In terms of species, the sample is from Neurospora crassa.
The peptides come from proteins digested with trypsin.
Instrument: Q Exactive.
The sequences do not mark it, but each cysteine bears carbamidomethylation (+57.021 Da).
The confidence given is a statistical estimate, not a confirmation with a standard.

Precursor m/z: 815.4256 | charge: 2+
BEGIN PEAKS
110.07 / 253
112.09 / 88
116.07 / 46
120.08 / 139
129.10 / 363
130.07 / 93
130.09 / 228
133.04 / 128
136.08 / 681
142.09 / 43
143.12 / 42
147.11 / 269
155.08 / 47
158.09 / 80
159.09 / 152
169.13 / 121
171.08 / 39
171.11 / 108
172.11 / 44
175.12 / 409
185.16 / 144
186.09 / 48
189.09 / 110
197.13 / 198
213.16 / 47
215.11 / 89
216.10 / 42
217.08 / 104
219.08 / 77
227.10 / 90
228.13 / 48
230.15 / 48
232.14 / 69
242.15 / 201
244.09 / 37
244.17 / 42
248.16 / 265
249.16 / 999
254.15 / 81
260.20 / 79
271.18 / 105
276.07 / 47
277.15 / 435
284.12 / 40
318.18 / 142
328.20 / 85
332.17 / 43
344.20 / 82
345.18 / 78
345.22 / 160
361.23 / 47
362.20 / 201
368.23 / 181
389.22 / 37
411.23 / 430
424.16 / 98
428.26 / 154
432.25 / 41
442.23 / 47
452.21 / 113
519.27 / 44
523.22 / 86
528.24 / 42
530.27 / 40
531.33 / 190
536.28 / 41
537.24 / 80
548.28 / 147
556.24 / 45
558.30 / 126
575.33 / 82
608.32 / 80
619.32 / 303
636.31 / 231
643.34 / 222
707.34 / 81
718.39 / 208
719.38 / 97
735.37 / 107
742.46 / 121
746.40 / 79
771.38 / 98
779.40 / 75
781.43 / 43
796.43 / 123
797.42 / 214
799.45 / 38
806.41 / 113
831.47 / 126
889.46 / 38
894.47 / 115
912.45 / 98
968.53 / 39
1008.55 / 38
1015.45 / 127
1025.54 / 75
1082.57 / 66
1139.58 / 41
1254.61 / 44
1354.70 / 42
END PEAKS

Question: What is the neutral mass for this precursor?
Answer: 1628.837 Da, calculated as (m/z − 1.00728) × 2.

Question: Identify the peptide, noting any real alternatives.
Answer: YIVDNGHLVAWNTK, near certain

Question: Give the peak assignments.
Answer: 110.07 immonium H, 129.10 y1-H2O, 130.09 y1-NH3, 136.08 immonium Y, 147.11 y1, 159.09 immonium W, 230.15 y2-H2O, 248.16 y2, 249.16 a2, 277.15 b2, 344.20 y3-H2O, 345.18 y3-NH3, 362.20 y3, 442.23 internal-IVDN, 530.27 y4-H2O, 548.28 y4, 619.32 y5, 718.39 y6, 806.41 parent-H2O++, 831.47 y7, 912.45 b8, 968.53 y8, 1025.54 y9, 1082.57 b10, 1139.58 y10, 1254.61 y11

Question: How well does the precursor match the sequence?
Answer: Error in ppm: +3.4 (calculated m/z 815.4228).

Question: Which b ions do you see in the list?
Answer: b2, b8 and b10.

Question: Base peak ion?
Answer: The annotation at m/z 249.16 is a2, which stands for the first 2 residues (YI), charge 1+, minus CO.

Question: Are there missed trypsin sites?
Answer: Missed sites: 0.